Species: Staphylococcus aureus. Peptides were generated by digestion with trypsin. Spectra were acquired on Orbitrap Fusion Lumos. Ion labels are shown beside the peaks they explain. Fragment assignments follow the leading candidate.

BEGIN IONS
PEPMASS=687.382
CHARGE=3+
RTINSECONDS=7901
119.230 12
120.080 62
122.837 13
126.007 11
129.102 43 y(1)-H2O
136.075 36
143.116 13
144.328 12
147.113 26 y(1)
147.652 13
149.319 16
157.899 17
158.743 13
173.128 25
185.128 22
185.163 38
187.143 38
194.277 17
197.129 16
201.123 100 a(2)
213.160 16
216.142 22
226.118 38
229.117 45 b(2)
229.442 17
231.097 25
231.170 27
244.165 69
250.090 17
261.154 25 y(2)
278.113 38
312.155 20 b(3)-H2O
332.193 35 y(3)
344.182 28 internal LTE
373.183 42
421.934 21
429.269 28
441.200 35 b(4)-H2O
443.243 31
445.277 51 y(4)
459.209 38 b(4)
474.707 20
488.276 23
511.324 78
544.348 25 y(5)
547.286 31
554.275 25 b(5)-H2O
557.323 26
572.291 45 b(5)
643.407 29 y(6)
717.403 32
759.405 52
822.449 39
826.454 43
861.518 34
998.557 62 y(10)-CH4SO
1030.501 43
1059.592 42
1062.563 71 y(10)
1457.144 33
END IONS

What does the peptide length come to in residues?
Number of residues: 19.

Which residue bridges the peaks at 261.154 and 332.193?
The match is alanine (A): gap 71.039, residue mass 71.037.

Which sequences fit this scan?
DLTELVLTLGSQM[Oxidation]VVLANK
Estimated probability: 99%
Runners-up: n/a

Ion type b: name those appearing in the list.
b2, b4 and b5.

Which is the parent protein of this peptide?
Pyrimidine-nucleoside phosphorylase (pdp, Q99SC3), residues 267 to 285.